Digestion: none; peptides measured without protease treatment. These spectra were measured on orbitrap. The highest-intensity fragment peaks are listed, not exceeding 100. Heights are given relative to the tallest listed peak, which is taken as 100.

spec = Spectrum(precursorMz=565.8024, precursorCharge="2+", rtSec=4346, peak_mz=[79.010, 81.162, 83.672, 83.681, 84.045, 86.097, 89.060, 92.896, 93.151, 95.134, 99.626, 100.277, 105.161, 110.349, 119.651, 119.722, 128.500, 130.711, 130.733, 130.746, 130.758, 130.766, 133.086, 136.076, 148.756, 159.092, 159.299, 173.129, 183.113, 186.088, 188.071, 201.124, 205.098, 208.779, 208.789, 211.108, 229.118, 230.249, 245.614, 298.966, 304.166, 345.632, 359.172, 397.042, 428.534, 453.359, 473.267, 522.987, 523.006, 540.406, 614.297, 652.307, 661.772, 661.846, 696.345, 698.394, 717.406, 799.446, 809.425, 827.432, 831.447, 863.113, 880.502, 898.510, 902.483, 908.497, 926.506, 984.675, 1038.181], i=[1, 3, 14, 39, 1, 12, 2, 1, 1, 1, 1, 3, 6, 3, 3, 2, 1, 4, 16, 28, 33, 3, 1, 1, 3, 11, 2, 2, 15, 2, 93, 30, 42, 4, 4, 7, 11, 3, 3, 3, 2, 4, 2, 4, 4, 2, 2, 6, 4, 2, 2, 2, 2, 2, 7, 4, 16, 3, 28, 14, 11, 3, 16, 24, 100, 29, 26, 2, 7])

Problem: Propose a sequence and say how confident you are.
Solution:
* EVANGRSLVW, 0.99

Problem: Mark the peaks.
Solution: y8+ 902.483, y1+ 205.098, a2+ 201.124, b9-H2O+ 908.497, b8-H2O+ 809.425, b9+ 926.506, a9+ 898.510, y6+ 717.406, b8+ 827.432, Imm-L/I 86.097, y7+ 831.447, b2+ 229.118, Imm-W 159.092, b2-H2O+ 211.108, b7-H2O+ 696.345, a8+ 799.446, internal AN 186.088, y2+ 304.166, Imm-E-H2O 84.045

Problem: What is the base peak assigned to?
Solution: m/z 902.483 corresponds to y8+, i.e. the last 8 residues (ANGRSLVW), charge 1+.